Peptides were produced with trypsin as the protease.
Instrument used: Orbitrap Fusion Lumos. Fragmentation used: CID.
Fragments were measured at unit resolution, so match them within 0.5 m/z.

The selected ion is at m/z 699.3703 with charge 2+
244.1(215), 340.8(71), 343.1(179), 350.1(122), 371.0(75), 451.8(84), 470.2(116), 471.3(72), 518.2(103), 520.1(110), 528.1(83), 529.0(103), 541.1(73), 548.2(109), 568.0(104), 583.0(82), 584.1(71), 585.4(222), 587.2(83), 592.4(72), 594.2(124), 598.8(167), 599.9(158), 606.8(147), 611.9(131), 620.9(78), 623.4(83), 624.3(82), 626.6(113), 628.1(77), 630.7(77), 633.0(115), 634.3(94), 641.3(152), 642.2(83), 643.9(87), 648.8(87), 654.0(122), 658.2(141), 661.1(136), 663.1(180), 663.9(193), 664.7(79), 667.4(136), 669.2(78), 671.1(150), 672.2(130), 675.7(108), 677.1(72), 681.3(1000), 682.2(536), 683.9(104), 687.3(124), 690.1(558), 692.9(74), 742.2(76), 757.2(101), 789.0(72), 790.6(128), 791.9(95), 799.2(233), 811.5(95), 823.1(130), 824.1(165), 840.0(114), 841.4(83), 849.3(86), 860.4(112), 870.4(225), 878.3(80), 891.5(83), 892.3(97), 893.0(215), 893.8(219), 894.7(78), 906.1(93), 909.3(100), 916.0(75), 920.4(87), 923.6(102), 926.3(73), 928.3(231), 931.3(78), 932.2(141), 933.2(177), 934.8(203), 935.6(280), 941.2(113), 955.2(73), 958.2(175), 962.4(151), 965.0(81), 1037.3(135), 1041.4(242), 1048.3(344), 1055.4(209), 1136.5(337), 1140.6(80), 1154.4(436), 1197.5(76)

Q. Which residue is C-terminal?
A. Lysine, i.e. K.

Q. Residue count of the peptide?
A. A total of 12 residues.

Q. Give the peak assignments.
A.
y2 244.1
y3 343.1
b5 470.2
precursor-H2O++ 690.1
y7 928.3
b9-H2O 1037.3
y8 1041.4
b9 1055.4
b10-H2O 1136.5
y9 1140.6
b10 1154.4

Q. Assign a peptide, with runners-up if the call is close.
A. VGTVLEC[Nethylmaleimide]EVVPK
How sure: 0.99

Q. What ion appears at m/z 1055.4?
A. m/z 1055.4 is b9: the first 9 residues (VGTVLECEV), charge 1+.

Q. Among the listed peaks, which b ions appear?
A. b5, b9 and b10.